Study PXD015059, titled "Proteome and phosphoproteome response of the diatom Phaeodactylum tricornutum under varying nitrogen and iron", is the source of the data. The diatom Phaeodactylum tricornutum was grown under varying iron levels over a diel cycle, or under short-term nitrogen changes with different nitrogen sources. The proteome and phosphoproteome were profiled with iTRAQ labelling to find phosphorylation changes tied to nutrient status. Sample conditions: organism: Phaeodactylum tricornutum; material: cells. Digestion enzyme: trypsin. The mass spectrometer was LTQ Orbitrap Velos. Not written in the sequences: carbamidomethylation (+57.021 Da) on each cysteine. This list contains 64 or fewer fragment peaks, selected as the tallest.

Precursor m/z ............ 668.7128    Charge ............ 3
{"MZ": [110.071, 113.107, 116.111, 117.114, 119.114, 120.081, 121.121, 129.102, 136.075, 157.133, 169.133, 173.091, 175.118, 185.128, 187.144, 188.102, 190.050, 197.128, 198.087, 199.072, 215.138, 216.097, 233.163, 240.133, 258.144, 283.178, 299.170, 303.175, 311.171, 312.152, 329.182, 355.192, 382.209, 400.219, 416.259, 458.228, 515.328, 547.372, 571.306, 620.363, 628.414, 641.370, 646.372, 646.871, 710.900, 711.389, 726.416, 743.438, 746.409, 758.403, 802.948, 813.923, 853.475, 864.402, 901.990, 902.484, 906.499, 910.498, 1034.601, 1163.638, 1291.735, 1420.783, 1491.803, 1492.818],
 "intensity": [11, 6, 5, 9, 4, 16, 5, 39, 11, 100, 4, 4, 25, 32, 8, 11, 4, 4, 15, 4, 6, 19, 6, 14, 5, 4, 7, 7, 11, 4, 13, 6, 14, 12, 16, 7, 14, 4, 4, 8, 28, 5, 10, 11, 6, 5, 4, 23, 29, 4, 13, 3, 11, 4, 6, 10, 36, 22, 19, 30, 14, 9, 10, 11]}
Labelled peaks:
175.118,y1
303.175,y2
416.259,y3
515.328,y4
628.414,y5
743.438,y6
906.499,y7
1034.601,y8
1163.638,y9
1291.735,y10
646.372,y10^2+
1420.783,y11
710.900,y11^2+
1491.803,y12
746.409,y12^2+
802.948,y13^2+
853.475,y14^2+
910.498,y15^2+
185.128,b2
299.170,b3
400.219,b4
726.416,y6-NH3
901.990,y15-NH3^2+
382.209,b4-H2O
157.133,a2
187.144,TI-CO internal
188.102,NT-CO internal
197.128,TI-H2O internal
198.087,NT-H2O internal
215.138,TI internal
216.097,NT internal
240.133,EK-H2O internal
258.144,EK internal
311.171,INT-H2O internal
329.182,INT internal
136.075,immonium Y
646.871,y10^2+ isotope
902.484,y15-NH3^2+ isotope
1492.818,y12 isotope
Sequence: AINTIAEKEKYDLVLQR
Assignment confidence: high
PTMs: none | Formula: C89H150N24O28 | Calculated monoisotopic mass: 2003.1051 Da | Mass error: +5.7 ppm | Intensity explained: 79% | Bond coverage: 15 of 16 | Order not shown by the fragments: A1-I2